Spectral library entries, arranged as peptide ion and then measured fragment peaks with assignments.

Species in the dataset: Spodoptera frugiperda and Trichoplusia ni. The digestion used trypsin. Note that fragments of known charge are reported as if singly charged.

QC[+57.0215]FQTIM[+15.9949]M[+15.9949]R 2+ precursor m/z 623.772
110.07(15.5)
120.08(100.0) <Imm-F>
128.08(12.0)
129.07(53.0)
129.10(30.1)
130.09(19.0)
136.08(15.5)
146.09(29.1)
147.11(40.8)
158.09(9.2) <y1-NH3>
165.10(16.0)
174.07(12.8)
175.12(39.8) <y1>
187.11(51.5)
207.11(24.2)
215.10(9.9)
215.14(9.5)
235.11(58.9)
240.13(8.8)
243.09(27.3)
243.13(15.3)
244.07(21.4)
255.11(11.1)
258.14(31.3)
267.11(10.9)
271.09(21.2) <b2-H2O>
272.07(50.5) <b2-NH3>
276.16(34.3)
280.11(10.3)
289.10(21.3) <b2>
322.15(9.0) <y2>
328.13(8.4)
341.19(9.4)
347.20(21.0)
348.19(27.6)
389.24(35.2)
405.19(29.3) <y3-CH4SO>
419.14(10.5) <b3-NH3>
436.16(9.8) <b3>
454.28(12.5)
469.19(17.0) <y3>
518.28(22.2) <y4-CH4SO>
555.33(30.7)
582.27(10.3) <y4>
600.27(13.8)
619.32(50.1) <y5-CH4SO>
646.35(13.6)
666.36(9.9)
683.32(15.0) <y5>
683.39(15.1)
729.37(9.4)
730.36(11.9)
747.38(29.2) <y6-CH4SO>
811.38(9.9) <y6>
830.45(53.8)
859.41(11.2)
894.45(35.2) <y7-CH4SO>
899.42(17.8)
958.45(9.4) <y7>
1030.51(9.6)
1100.53(86.4)
1130.59(23.4)
1164.53(52.8)
1244.65(79.6)
Confidence in the match: 99%

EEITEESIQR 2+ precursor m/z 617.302
126.06(5.1)
129.10(17.6)
130.09(13.0)
141.07(4.0)
147.11(24.2)
159.08(4.6)
171.08(9.0)
175.12(22.9) <y1>
187.07(9.1)
187.11(11.6)
187.14(7.2) <int. IT-CO>
189.09(8.5) <int. ES-CO>
195.08(10.6)
197.13(8.8) <int. IT-H2O>
199.07(14.5) <int. ES-H2O>
203.10(8.4)
213.09(17.2)
215.10(7.4)
215.14(13.5) <int. IT>
216.13(4.2)
217.08(5.6) <int. ES>
224.10(9.1)
231.10(49.9) <a2>
234.14(20.3)
241.08(27.7) <b2-H2O>
259.09(58.5) <b2>
260.20(17.2)
270.11(8.2)
274.10(4.5)
286.15(12.2) <y2-NH3>
303.18(12.2) <y2>
326.17(11.8)
330.13(11.4)
333.21(8.2)
339.13(10.9)
354.17(7.3) <b3-H2O>
357.14(4.4)
360.14(4.3) <int. TEE>
385.14(20.7)
401.17(19.2)
404.25(9.5)
416.26(7.8) <y3>
437.20(14.4)
455.21(14.3) <b4-H2O>
500.24(7.1)
503.29(39.1) <y4>
519.28(9.7)
614.33(6.5) <y5-H2O>
628.36(5.0)
632.34(51.7) <y5>
733.37(28.1)
743.37(10.3) <y6-H2O>
761.38(50.8) <y6>
818.40(5.1)
832.44(10.6)
844.41(8.0) <y7-H2O>
862.43(100.0) <y7>
902.47(4.3)
947.47(7.9)
957.43(6.8)
974.45(30.5)
975.50(42.5)
1018.51(4.0)
1233.64(13.2)
Confidence in the match: 99%